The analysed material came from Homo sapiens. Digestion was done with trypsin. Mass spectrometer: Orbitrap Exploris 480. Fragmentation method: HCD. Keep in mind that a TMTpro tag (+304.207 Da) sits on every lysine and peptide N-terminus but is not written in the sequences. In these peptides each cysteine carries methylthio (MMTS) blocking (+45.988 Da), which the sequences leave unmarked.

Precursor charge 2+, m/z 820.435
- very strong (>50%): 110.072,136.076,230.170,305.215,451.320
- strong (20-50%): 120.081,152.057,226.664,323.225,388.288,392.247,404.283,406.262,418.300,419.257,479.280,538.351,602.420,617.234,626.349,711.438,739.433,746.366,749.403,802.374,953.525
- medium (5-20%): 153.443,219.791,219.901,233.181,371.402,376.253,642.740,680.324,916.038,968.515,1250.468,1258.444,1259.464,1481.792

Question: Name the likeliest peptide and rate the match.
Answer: SSFLVDCSK
Posterior probability: 99%

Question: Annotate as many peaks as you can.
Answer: imm F 120.08, whole tag 305.22, b1 392.25, y1 451.32, b2 479.28, y2 538.35, b3 626.35, a4 711.44, b4 739.43, y4 802.37, b6 953.53

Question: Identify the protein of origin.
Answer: Filamin-B (FLNB, O75369), residues 2531 to 2539.

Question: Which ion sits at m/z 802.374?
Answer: The annotation at m/z 802.374 is y4, which stands for the last 4 residues (DCSK), charge 1+.